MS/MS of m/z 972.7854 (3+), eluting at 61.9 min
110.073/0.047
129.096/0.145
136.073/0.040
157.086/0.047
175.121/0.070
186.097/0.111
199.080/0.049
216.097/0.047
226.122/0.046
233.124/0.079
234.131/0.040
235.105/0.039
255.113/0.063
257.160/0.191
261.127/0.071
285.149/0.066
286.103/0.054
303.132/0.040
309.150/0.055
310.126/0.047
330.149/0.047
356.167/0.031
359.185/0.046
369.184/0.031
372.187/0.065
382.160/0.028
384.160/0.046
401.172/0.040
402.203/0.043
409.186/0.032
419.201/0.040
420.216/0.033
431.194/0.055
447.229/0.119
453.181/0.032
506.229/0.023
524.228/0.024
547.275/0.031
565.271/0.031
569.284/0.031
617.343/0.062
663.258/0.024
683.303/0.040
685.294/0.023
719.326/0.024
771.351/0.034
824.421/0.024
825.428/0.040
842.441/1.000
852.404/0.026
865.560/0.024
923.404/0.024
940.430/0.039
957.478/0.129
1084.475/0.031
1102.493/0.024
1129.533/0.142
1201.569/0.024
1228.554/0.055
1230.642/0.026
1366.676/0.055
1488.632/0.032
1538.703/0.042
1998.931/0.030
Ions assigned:
y1 +R 175.121
y4 +ASN 447.229
y6 +AV 617.343
y8 +PQ 842.441
y9 +D 957.478
y11 +GD 1129.533
y11^2 565.271
y19 1998.931
b5 372.187
y8-NH3 825.428
y9-NH3 940.430
internal-SQ 216.097
internal-SQS 303.132
internal-VSQS 402.203
internal-GDHV 409.186
immonium H 110.073
Top candidate: AGGVSQSPYASFNLGDHVGDDPQAVASNR
How sure: probable, 90%
Modified residues: none; Monoisotopic mass: 2915.3434 Da; Cleavages seen: 8 of 28; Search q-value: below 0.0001; Source protein: Purine nucleoside phosphorylase Cgl2154/cg2365 (Cgl2154, P94338); Measured neutral mass: 2915.334 Da; Residues the ladder does not order: A1-S5, Q6-A10, S11-V18, G19-D20, P22-Q23, A24-V25, A26-N28

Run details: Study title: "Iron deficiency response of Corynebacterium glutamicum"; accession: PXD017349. Source organism: Corynebacterium glutamicum ATCC 13032. Proteins were digested with trypsin. Spectra were acquired on TripleTOF 6600.